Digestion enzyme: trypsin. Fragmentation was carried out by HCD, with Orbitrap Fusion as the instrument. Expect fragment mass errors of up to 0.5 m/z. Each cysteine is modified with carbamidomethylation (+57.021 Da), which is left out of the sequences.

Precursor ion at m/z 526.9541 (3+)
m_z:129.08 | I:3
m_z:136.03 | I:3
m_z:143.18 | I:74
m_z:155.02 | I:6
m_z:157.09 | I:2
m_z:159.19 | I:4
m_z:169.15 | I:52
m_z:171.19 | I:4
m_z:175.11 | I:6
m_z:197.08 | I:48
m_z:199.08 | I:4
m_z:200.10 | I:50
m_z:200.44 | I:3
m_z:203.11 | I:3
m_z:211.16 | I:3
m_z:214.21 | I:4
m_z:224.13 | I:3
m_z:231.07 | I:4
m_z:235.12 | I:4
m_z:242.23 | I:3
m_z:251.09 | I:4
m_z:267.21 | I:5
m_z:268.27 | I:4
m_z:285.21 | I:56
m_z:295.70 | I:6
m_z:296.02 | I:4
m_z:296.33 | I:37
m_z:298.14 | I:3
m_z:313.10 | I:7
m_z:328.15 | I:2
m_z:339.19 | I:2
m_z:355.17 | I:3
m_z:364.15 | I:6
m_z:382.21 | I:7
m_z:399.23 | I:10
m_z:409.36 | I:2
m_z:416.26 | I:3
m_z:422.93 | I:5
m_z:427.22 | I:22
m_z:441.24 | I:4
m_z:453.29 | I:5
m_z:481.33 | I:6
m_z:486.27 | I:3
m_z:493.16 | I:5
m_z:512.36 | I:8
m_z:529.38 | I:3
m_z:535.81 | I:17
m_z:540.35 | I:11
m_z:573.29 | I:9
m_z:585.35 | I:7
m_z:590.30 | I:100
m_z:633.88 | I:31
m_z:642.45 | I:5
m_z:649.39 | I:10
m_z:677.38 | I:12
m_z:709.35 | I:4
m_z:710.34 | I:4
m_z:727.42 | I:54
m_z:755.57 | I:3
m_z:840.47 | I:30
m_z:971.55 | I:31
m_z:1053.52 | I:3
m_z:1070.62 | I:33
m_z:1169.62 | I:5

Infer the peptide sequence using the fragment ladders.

The neutral mass calculated from the precursor m/z 526.9541 and charge 3+ is 1577.840 Da.

y-ion ladder, read starting at the C-terminus, from H2O plus a proton (19.018):
y1 175.11: +156.09 = R
y 590.30: +415.19 = a gap, left open
y 727.42: +137.12 = H
y 840.47: +113.05 = L/I
y 971.55: +131.08 = M
y 1070.62: +99.07 = V
y 1169.62: +99.00 = V
Beyond the last y ion, up to the whole peptide (MH+): 409.23 = a gap, left open

Reading the b ions from the N-terminus, with a proton (1.007) as the start:
b2 143.18: +142.17 = possibly A + A
b3 200.10: +56.92 = G

Given the precursor mass, the b ion at 200.10 and the y ion at 1169.62 break bonds that are 210.14 apart: perhaps L/I + P (order unknown)

Combined: [gap 142.17]G[gap 210.14]VVMLH[gap 415.19]R. These steps give only the mass of each gap. L = Leu or Ile.

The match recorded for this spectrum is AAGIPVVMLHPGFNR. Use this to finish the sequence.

AA accounts for the 142.17 gap (calc. 142.074).
IP accounts for the 210.14 gap (calc. 210.137).
PGFN accounts for the 415.19 gap (calc. 415.186).
Peptide mass: 1577.850 Da (calculated).

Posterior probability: 0.99
Ion assignments: 175.11 (y1), 590.30 (y5), 727.42 (y6), 840.47 (y7), 971.55 (y8), 1070.62 (y9), 535.81 (y9++), 1169.62 (y10), 585.35 (y10++), 633.88 (y11++), 143.18 (b2), 200.10 (b3), 427.22 (b9++), 573.29 (y5-NH3), 709.35 (y6-H2O), 1053.52 (y9-NH3), 285.21 (a4), 481.33 (a6)